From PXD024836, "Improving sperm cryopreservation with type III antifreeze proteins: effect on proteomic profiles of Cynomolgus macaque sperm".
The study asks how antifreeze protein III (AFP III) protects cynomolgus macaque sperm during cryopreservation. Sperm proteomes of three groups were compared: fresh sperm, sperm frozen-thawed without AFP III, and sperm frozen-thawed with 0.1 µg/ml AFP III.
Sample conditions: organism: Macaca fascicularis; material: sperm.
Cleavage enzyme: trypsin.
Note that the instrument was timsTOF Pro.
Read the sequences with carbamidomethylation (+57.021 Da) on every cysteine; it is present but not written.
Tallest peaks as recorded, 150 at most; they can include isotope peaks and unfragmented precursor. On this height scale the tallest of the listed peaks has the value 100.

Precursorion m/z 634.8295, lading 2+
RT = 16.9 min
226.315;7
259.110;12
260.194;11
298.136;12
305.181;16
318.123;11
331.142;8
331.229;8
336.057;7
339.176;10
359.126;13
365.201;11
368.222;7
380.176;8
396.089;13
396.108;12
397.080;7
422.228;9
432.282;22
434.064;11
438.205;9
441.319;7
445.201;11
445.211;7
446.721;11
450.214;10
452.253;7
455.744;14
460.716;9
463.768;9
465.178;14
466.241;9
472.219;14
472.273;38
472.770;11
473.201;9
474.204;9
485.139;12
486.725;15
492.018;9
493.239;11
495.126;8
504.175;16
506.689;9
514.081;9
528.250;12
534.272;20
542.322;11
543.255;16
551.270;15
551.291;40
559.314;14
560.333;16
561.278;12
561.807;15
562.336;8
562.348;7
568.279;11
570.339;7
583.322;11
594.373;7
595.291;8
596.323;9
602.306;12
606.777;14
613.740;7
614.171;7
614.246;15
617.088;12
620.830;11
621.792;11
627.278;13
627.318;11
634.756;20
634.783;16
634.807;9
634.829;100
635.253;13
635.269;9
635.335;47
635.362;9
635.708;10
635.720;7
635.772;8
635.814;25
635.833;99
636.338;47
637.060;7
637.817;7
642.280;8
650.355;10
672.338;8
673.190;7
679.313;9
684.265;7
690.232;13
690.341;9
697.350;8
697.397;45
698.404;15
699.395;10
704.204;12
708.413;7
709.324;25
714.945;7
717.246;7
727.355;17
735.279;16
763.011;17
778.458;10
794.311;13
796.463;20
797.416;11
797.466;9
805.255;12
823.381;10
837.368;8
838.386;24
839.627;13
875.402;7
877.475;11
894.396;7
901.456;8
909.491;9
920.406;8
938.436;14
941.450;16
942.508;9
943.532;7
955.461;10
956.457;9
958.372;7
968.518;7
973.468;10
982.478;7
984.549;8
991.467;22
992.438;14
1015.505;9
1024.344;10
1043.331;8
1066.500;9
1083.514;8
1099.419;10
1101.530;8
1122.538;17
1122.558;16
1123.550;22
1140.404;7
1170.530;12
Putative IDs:
- [Glu->pyro-Glu]-EDVFVHQTAIK (prob. 70%)
Observed mass: 1267.644 Da
Assignments:
- y2, 260.194
- a3, 298.136
- y3, 331.229
- y4, 432.282
- internal HQTA, 438.205
- b8-H2O²⁺, 460.716
- internal VHQT, 466.241
- y8²⁺, 472.273
- y8²⁺ iso1, 472.770
- b4, 473.201
- y5-H2O, 542.322
- y5, 560.333
- parent²⁺, 634.829
- parent²⁺ iso1, 635.335
- y6, 697.397
- y6 iso1, 698.404
- b6, 709.324
- y7-H2O, 778.458
- y7, 796.463
- y7 iso1, 797.466
- b7, 837.368
- b8-H2O, 920.406
- b8, 938.436
- y8, 943.532
- b9-H2O, 991.467
- b9-NH3, 992.438
- b10, 1122.558